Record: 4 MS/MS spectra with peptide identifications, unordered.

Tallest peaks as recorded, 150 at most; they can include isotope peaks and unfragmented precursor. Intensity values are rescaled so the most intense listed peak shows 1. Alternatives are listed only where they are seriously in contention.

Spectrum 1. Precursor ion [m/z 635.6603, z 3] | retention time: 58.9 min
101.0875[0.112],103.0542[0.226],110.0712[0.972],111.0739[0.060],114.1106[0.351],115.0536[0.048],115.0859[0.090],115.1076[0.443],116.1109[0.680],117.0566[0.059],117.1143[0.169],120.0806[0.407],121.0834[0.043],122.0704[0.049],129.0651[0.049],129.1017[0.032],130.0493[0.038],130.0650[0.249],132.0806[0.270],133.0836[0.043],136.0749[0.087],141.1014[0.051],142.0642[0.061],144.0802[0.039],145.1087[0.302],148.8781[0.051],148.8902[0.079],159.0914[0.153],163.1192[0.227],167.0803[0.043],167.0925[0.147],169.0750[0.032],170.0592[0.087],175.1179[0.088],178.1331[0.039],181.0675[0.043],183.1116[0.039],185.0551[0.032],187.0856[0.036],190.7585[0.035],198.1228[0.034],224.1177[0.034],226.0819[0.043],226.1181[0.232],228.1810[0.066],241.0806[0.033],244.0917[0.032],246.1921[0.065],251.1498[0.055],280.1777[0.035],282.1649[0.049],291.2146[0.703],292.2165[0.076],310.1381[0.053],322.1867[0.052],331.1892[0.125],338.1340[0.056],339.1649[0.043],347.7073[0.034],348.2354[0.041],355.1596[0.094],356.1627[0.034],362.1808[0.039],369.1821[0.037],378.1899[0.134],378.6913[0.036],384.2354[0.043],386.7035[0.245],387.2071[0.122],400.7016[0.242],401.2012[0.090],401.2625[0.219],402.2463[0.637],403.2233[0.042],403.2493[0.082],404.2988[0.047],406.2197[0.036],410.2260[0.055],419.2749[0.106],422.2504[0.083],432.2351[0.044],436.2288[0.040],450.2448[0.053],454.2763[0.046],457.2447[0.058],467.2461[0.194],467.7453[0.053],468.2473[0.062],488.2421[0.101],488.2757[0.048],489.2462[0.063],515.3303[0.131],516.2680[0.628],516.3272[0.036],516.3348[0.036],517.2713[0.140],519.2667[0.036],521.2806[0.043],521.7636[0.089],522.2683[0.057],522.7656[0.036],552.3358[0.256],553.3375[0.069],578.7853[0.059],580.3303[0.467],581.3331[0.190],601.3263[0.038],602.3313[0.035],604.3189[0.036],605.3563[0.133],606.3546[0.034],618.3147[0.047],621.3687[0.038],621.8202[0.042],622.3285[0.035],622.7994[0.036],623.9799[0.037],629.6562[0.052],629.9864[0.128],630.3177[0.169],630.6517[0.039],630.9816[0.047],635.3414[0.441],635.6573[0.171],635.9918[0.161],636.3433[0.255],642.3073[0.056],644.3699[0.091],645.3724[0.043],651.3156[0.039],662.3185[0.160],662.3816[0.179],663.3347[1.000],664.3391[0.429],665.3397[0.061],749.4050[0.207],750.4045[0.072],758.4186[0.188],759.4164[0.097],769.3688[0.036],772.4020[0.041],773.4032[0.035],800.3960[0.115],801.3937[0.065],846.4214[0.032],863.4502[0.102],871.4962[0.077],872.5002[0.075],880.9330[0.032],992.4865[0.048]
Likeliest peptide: [+144.1021]-WANFHLENSGWQK[+144.1021]
Chance of being right: 0.99
Other contenders: none
Modified residues: an iTRAQ 4-plex tag on the N-terminus and an iTRAQ 4-plex tag on K13
Precursor mass error: +0.9 ppm
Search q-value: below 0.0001
Protein: Plastin-3 (PLS3, P13797)
Position in protein: 276-288
Precursor neutral mass: 1903.959 Da
Fragment ions: b4 = 663.3347 | Imm-H = 110.0712 | y1 = 291.2146 | reporter ion = 116.1109 | y2-17 = 402.2463 | b3 = 516.2680 | reporter ion = 115.1076 | a4 = 635.3414 | b4+i = 664.3391 | Imm-F = 120.0806 | reporter ion = 114.1106 | cleaved tag = 145.1087 | a4+i = 636.3433 | b5(2+) = 400.7016 | y2-18 = 401.2625 | y5 = 749.4050 | y4 = 662.3816 | precursor(3+) = 635.6573 | reporter ion = 117.1143 | precursor-17(3+)+i = 630.3177 | precursor(3+)+i = 635.9918 | Imm-W = 159.0914 | b3+i = 517.2713 | y3 = 605.3563 | precursor-17(3+) = 629.9864 | b1 = 331.1892 | b5 = 800.3960 | y2 = 419.2749 | y6 = 863.4502 | y7-17(2+) = 488.2421 | b5(2+)+i = 401.2012 | b7(2+) = 521.7636 | y2-17+i = 403.2493 | y1+i = 292.2165 | y5+i = 750.4045 | b5+i = 801.3937 | b4+2i = 665.3397 | Imm-H+i = 111.0739 | b8(2+) = 578.7853 | b6(2+) = 457.2447 | b7(2+)+i = 522.2683 | b10-17(2+) = 642.3073 | int HL = 251.1498 | precursor-18(3+) = 629.6562 | a3 = 488.2757 | y7 = 992.4865 | precursor-17(3+)+3i = 630.9816 | Imm-F+i = 121.0834 | int EN-18 = 226.0819 | y9(2+) = 621.8202 | a5 = 772.4020 | precursor-17(3+)+2i = 630.6517 | b7(2+)+2i = 522.7656 | a5+i = 773.4032 | y3+i = 606.3546 | y6-17 = 846.4214 | int EN = 244.0917

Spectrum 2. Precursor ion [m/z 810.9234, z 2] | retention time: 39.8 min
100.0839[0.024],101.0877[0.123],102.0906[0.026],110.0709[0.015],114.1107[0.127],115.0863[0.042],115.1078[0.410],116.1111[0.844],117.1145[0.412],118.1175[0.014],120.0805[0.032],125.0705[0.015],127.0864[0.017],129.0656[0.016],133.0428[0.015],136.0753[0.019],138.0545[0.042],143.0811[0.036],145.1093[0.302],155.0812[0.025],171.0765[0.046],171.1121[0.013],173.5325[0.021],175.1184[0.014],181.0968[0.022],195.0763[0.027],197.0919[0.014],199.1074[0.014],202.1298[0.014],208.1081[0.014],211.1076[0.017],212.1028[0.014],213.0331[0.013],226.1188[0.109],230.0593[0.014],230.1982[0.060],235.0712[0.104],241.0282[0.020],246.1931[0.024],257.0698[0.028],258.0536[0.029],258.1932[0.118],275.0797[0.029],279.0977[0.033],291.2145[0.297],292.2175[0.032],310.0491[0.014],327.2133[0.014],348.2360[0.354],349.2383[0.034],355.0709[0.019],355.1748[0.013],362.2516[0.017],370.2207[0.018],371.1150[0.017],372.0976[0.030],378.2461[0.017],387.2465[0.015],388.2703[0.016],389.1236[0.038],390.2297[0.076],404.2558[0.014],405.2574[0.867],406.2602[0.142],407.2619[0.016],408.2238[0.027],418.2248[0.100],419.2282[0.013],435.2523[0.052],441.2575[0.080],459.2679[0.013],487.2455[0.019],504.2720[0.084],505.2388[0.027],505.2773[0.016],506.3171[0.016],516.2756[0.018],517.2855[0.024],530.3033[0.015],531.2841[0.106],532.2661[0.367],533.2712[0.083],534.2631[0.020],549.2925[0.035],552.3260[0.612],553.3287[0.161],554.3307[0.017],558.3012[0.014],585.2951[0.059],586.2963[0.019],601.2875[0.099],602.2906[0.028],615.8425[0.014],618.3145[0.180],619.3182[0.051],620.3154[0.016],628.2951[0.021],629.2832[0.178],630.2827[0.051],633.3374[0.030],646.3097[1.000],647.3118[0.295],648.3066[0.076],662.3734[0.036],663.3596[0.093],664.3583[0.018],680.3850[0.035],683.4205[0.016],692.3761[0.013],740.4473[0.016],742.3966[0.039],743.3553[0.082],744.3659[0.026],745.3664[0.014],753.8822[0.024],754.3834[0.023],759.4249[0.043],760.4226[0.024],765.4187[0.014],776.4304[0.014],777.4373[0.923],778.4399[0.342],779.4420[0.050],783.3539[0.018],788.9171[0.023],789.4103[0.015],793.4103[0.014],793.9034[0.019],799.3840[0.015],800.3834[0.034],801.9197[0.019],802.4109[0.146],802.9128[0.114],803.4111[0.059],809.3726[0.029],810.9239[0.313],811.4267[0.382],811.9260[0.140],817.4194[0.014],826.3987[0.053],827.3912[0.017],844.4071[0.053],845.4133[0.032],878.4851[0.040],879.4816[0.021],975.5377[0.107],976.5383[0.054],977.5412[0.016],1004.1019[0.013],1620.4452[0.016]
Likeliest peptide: [+144.1021]-LC[+57.0215]NNPTPQFGGK[+144.1021]
Chance of being right: 0.99
Other contenders: none
Modified residues: an iTRAQ 4-plex tag on the N-terminus, carbamidomethylation on C2 and an iTRAQ 4-plex tag on K12
Precursor mass error: -0.7 ppm
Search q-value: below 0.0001
Protein: Thrombospondin-1 (THBS1, P07996)
Position in protein: 518-529
Precursor neutral mass: 1619.832 Da
Fragment ions: b4 = 646.3097 | y6 = 777.4373 | y3 = 405.2574 | reporter ion = 116.1111 | y4 = 552.3260 | reporter ion = 117.1145 | reporter ion = 115.1078 | precursor(2+)+i = 811.4267 | b3 = 532.2661 | y2 = 348.2360 | y6+i = 778.4399 | precursor(2+) = 810.9239 | cleaved tag = 145.1093 | y1 = 291.2145 | b4+i = 647.3118 | a4 = 618.3145 | b4-17 = 629.2832 | y4+i = 553.3287 | precursor-17(2+) = 802.4109 | y3+i = 406.2602 | precursor(2+)+2i = 811.9260 | reporter ion = 114.1107 | b1 = 258.1932 | precursor-17(2+)+i = 802.9128 | int PQ = 226.1188 | y8 = 975.5377 | b2 = 418.2248 | y5-17 = 663.3596 | a3 = 504.2720 | b3+i = 533.2712 | b5 = 743.3553 | a2 = 390.2297 | a1 = 230.1982 | precursor-17(2+)+2i = 803.4111 | y8+i = 976.5383 | b6 = 844.4071 | b6-18 = 826.3987 | b4-17+i = 630.2827 | a4+i = 619.3182 | y6+2i = 779.4420 | y7 = 878.4851 | int C[+57.0215]NN = 389.1236 | y5 = 680.3850 | y2+i = 349.2383 | Imm-F = 120.0805 | y1+i = 292.2175 | b6+i = 845.4133 | int C[+57.0215]N = 275.0797 | int PT-18 = 181.0968 | y7+i = 879.4816 | b4-18 = 628.2951 | precursor-18(2+) = 801.9197 | y5-17+i = 664.3583 | b6-17 = 827.3912 | y4+2i = 554.3307 | a3+i = 505.2773 | y3+2i = 407.2619 | y8+2i = 977.5412 | Imm-C(cam) = 133.0428 | y3-18 = 387.2465 | int PT = 199.1074 | reporter ion+i = 118.1175 | int NP = 212.1028 | int PT-28 = 171.1121 | b2+i = 419.2282

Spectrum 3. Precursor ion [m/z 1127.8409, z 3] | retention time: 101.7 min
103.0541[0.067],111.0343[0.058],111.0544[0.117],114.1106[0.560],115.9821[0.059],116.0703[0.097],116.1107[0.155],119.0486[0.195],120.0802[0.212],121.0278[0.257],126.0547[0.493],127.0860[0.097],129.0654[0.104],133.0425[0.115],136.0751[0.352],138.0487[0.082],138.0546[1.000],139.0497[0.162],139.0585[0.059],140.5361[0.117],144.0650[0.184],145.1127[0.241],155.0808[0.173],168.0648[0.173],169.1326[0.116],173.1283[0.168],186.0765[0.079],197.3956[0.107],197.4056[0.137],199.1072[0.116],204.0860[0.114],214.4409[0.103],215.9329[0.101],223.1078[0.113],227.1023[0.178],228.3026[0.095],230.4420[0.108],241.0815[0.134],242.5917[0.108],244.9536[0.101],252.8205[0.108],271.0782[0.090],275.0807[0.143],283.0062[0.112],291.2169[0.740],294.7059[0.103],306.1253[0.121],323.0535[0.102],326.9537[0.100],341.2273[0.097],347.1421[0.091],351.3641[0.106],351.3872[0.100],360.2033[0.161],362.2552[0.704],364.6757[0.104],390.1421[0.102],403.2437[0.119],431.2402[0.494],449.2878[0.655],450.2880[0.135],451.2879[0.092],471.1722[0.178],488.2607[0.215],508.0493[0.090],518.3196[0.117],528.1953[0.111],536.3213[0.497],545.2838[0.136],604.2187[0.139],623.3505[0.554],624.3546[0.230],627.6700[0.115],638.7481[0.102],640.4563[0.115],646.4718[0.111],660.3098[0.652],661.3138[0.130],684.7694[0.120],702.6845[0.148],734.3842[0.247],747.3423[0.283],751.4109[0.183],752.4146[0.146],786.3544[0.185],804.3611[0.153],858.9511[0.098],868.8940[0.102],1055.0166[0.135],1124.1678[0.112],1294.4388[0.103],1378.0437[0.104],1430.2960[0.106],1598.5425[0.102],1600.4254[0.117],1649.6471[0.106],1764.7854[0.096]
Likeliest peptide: [+144.1021]-GTGAGGDSGPEEDYLSLGAEAC[+57.0215]NFMQSSSAK[+144.1021]
Chance of being right: 0.90
Other contenders: none
Modified residues: an iTRAQ 4-plex tag on the N-terminus, carbamidomethylation on C22 and an iTRAQ 4-plex tag on K31
Precursor mass error: -0.2 ppm
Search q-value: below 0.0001
Protein: Synaptopodin-2 (SYNPO2, Q9UMS6)
Position in protein: 722-752
Precursor neutral mass: 3380.501 Da
Fragment ions: y1 = 291.2169 | y2 = 362.2552 | y3 = 449.2878 | b7 = 660.3098 | reporter ion = 114.1106 | y5 = 623.3505 | y4 = 536.3213 | b4 = 431.2402 | Imm-Y = 136.0751 | b8 = 747.3423 | y6-17 = 734.3842 | y5+i = 624.3546 | b5 = 488.2607 | Imm-F = 120.0802 | b9-18 = 786.3544 | y6 = 751.4109 | int PEED = 471.1722 | b3 = 360.2033 | reporter ion = 116.1107 | b9 = 804.3611 | y6+i = 752.4146 | b6 = 545.2838 | y3+i = 450.2880 | b7+i = 661.3138 | a4 = 403.2437 | Imm-C(cam) = 133.0425 | int MQS = 347.1421

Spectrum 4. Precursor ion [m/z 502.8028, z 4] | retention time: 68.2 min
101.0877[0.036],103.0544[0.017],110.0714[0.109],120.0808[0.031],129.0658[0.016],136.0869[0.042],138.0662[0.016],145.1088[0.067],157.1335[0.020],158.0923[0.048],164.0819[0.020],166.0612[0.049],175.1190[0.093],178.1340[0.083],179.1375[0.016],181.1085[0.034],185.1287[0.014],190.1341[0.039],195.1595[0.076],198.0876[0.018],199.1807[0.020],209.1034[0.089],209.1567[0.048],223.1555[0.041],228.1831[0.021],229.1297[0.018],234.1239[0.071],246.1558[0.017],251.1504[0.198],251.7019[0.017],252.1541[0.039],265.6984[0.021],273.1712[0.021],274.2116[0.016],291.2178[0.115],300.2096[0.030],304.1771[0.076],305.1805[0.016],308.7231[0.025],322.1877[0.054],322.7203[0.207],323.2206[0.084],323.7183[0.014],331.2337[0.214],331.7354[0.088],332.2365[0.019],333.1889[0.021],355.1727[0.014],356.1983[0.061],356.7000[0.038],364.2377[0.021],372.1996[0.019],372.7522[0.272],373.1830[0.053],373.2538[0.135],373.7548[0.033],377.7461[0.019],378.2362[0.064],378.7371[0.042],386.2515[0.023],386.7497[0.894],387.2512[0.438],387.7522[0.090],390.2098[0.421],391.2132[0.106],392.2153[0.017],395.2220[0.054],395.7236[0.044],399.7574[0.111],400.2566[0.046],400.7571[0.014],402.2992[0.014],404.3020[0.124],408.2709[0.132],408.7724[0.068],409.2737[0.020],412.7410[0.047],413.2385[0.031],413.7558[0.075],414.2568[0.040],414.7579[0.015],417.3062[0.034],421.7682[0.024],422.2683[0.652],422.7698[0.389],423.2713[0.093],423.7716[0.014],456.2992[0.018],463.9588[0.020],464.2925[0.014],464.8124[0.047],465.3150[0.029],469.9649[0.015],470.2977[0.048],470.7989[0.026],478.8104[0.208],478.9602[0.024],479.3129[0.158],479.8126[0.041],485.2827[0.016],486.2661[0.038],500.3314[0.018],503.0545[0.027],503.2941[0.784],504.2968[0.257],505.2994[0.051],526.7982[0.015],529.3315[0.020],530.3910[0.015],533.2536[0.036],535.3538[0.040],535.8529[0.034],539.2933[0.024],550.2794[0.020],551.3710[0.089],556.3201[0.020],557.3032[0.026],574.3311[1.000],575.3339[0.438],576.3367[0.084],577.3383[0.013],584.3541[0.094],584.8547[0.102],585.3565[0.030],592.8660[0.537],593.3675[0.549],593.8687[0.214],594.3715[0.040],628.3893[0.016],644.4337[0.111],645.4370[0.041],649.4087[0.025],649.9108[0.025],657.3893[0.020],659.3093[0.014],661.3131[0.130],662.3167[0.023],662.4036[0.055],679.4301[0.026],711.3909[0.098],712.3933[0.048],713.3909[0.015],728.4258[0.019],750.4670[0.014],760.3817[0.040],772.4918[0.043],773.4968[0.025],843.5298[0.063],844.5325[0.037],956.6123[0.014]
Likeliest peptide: [+144.1021]-K[+144.1021]LNQALLDLHALGSAR
Chance of being right: 0.99
Other contenders: none
Modified residues: an iTRAQ 4-plex tag on the N-terminus and an iTRAQ 4-plex tag on K1
Precursor mass error: -0.6 ppm
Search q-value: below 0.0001
Protein: Ferritin light chain (FTL, P02792)
Position in protein: 106-121
Precursor neutral mass: 2007.182 Da
Fragment ions: y6 = 574.3311 | b4(2+) = 386.7497 | b5(2+) = 422.2683 | b8(2+)+i = 593.3675 | b8(2+) = 592.8660 | b4(2+)+i = 387.2512 | y6+i = 575.3339 | y4 = 390.2098 | b5(2+)+i = 422.7698 | b8(2+)+2i = 593.8687 | b6(2+) = 478.8104 | b3(2+) = 322.7203 | int LH = 251.1504 | b6(2+)+i = 479.3129 | b3 = 644.4337 | Imm-H = 110.0714 | y4+i = 391.2132 | b8-17(2+)+i = 584.8547 | y7 = 711.3909 | b8-17(2+) = 584.3541 | y1 = 175.1190 | b5(2+)+2i = 423.2713 | b4(2+)+2i = 387.7522 | int HA = 209.1034 | b3(2+)+i = 323.2206 | y6+2i = 576.3367 | b5-17(2+) = 413.7558 | cleaved tag = 145.1088 | b4-17(2+) = 378.2362 | b5 = 843.5298 | y7(2+) = 356.1983 | int LHA = 322.1877 | y4-17 = 373.1830 | b1(2+) = 209.1567 | y1-17 = 158.0923 | b6-17(2+) = 470.2977 | y7+i = 712.3933 | y8(2+) = 412.7410 | b4 = 772.4918 | b4-17(2+)+i = 378.7371 | int LH-28 = 223.1555 | b3+i = 645.4370 | b6(2+)+2i = 479.8126 | b7(2+) = 535.3538 | b5-17(2+)+i = 414.2568 | b8(2+)+3i = 594.3715 | int LH+i = 252.1541 | y5-17 = 486.2661 | y7(2+)+i = 356.7000 | b5+i = 844.5325 | b7(2+)+i = 535.8529 | b1 = 417.3062 | int HA-28 = 181.1085 | int ALLD = 413.2385 | b8-17(2+)+2i = 585.3565 | b6-17(2+)+i = 470.7989 | y6-17 = 557.3032 | b4+i = 773.4968 | b9(2+)+i = 649.9108 | b9(2+) = 649.4087 | b10(3+) = 478.9602 | y3 = 333.1889 | b2(2+) = 265.6984 | y6-18 = 556.3201 | int AL-28 = 157.1335 | y4-18 = 372.1996 | b4-18(2+) = 377.7461 | y2-17 = 229.1297 | y4+2i = 392.2153 | y2 = 246.1558 | y5-18 = 485.2827 | y7+2i = 713.3909 | b2 = 530.3910 | b5-17(2+)+2i = 414.7579 | y10(2+) = 526.7982 | int AL = 185.1287 | b5(2+)+3i = 423.7716 | b6 = 956.6123 | y6+3i = 577.3383

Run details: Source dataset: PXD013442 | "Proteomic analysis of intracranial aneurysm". The sample was taken from Homo sapiens. Conditions of this sample: material: brain vessel tissue; groups in itraq mix: control and three intracranial aneurysm subgroups (pooled). Proteolytic enzyme: trypsin. Instrument = LTQ Orbitrap; fragmentation = HCD.